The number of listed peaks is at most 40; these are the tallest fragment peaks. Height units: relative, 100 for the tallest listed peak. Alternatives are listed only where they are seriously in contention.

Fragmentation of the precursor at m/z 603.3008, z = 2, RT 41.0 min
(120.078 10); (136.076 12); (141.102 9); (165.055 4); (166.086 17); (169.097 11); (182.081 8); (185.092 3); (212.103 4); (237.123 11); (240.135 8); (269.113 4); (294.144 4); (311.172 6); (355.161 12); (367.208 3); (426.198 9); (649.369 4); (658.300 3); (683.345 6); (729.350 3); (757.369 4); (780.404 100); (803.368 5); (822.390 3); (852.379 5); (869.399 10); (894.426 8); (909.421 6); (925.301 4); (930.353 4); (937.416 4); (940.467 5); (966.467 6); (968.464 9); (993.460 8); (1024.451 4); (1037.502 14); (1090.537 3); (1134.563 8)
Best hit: APAADPPRYTF
Posterior probability: 99%
Not ruled out: -
Chemical formula: C56H80N14O16; Monoisotopic mass: 1204.5877 Da; Precursor mass error: -0.5 ppm; Matched intensity: 60%; Backbone bonds with an ion: 7 of 10; Organism: Homo sapiens; Residues the ladder does not order: P7-T10
Peaks accounted for: y1 166.09 | y5 683.35 | y6 780.40 | y8 966.47 | y9 1037.50 | y10 1134.56 | b2 169.10 | b3 240.14 | b4 311.17 | b5 426.20 | a2 141.10 | internal PAAD 355.16 | Y immonium 136.08
Probable co-eluting peptide: NPVEDKDAVAF (2+, m/z 602.80): b2 212.10 | y2 237.12 | b8 869.40 | y8 894.43 | b9 968.46 | y10 1090.54

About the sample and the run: Sample species: Homo sapiens. Recorded for this sample: strain: C1R.B*35:01; material: B-lymphoblastoid cells; genotype: transfected with HLA-B*35:01; treatment: uninfected; extract: HLA class I peptides immunopurified with W6/32 antibody; fraction: pool 6. The analysis was done without digesting the sample with a protease. Instrument of acquisition: Q Exactive.